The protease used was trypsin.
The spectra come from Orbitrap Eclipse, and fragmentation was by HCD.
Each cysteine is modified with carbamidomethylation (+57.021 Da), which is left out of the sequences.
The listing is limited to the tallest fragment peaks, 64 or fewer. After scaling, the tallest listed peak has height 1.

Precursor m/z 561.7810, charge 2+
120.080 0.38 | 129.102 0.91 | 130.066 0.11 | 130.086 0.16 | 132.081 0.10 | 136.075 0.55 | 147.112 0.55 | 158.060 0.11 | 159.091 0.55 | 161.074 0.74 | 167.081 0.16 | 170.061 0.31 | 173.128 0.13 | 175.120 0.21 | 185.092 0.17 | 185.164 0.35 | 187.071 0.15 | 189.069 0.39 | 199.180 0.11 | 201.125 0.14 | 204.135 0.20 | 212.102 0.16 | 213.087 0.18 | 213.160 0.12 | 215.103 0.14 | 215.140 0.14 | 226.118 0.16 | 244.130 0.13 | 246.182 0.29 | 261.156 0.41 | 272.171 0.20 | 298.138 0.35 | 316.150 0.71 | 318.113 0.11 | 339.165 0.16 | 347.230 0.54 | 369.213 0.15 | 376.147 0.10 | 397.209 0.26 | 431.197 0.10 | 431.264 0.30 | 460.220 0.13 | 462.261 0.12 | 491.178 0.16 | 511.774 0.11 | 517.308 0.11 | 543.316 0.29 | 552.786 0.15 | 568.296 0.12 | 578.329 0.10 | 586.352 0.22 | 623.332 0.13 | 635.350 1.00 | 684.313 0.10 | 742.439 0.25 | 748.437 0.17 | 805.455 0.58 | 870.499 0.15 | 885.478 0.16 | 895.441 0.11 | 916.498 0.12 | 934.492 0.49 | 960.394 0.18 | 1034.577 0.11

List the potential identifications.
GMEGIGFGINK
Confidence: 99%

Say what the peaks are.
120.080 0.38 Imm-F | 129.102 0.91 y1-H2O+ | 130.066 0.11 ? | 130.086 0.16 y1-NH3+ | 132.081 0.10 ? | 136.075 0.55 ? | 147.112 0.55 y1+ | 158.060 0.11 ? | 159.091 0.55 ? | 161.074 0.74 a2+ | 167.081 0.16 ? | 170.061 0.31 ? | 173.128 0.13 ? | 175.120 0.21 ? | 185.092 0.17 ? | 185.164 0.35 ? | 187.071 0.15 ? | 189.069 0.39 b2+ | 199.180 0.11 ? | 201.125 0.14 ? | 204.135 0.20 ? | 212.102 0.16 ? | 213.087 0.18 ? | 213.160 0.12 ? | 215.103 0.14 ? | 215.140 0.14 ? | 226.118 0.16 ? | 244.130 0.13 y2-NH3+ | 246.182 0.29 ? | 261.156 0.41 y2+ | 272.171 0.20 ? | 298.138 0.35 ? | 316.150 0.71 ? | 318.113 0.11 b3+ | 339.165 0.16 ? | 347.230 0.54 ? | 369.213 0.15 ? | 376.147 0.10 ? | 397.209 0.26 ? | 431.197 0.10 internal MEGI | 431.264 0.30 y4+ | 460.220 0.13 ? | 462.261 0.12 ? | 491.178 0.16 ? | 511.774 0.11 ? | 517.308 0.11 ? | 543.316 0.29 ? | 552.786 0.15 ? | 568.296 0.12 ? | 578.329 0.10 y5+ | 586.352 0.22 ? | 623.332 0.13 ? | 635.350 1.00 y6+ | 684.313 0.10 ? | 742.439 0.25 ? | 748.437 0.17 y7+ | 805.455 0.58 y8+ | 870.499 0.15 ? | 885.478 0.16 ? | 895.441 0.11 ? | 916.498 0.12 ? | 934.492 0.49 y9+ | 960.394 0.18 ? | 1034.577 0.11 ?

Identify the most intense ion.
The peak at m/z 635.350 is y6+: the last 6 residues (GFGINK), charge 1+.

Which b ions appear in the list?
b2 and b3.

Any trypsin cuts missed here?
None were missed.